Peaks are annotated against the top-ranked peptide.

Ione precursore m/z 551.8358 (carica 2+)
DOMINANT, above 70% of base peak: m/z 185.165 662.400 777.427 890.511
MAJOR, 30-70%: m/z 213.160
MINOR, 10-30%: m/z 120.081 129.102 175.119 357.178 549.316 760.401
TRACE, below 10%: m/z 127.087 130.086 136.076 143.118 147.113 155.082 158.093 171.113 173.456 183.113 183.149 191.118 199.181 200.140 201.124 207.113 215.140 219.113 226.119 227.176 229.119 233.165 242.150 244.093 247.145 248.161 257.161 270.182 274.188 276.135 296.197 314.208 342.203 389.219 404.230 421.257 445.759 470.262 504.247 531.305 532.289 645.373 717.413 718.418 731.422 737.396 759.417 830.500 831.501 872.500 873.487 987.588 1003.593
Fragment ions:
- y(1), 175.119
- y(2), 274.188
- y(3), 421.257
- y(4), 549.316
- y(5), 662.400
- y(6), 777.427
- y(6)++, 389.219
- y(7), 890.511
- y(7)++, 445.759
- y(8), 1003.593
- b(2), 213.160
- y(1)-NH3, 158.093
- y(2)-NH3, 257.161
- y(3)-NH3, 404.230
- y(4)-H2O, 531.305
- y(4)-NH3, 532.289
- y(5)-NH3, 645.373
- y(6)-NH3, 760.401
- y(7)-NH3, 873.487
- a(2), 185.165
- int(II-CO), 199.181
- int(IN(+0.98)-CO), 201.124
- int(II), 227.176
- int(IN(+0.98)), 229.119
- int(LQ), 242.150
- int(FV), 247.145
- int(QF), 276.135
- int(IIN(+0.98)), 342.203
- int(N(+0.98)LQ), 357.178
- int(IN(+0.98)LQ), 470.262
- int(N(+0.98)LQF), 504.247
- imm F, 120.081
Ranking:
- VIIN(+0.98)LQFVR 99%
Share of listed intensity explained: 83%
Cleavages seen: 8 of 8
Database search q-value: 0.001
Taxon: Fusobacterium nucleatum
Neutral mass: 1101.657 Da
Stretches of unproven order: none

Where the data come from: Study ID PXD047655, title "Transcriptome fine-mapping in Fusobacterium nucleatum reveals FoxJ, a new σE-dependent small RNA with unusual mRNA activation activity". Sample organism: Fusobacterium nucleatum subsp. nucleatum ATCC 23726. Sample details: strain: ATCC 23726; material: cells; genome: NZ_CP028109.1. For digestion, trypsin was used. Acquisition: HCD on Orbitrap Fusion.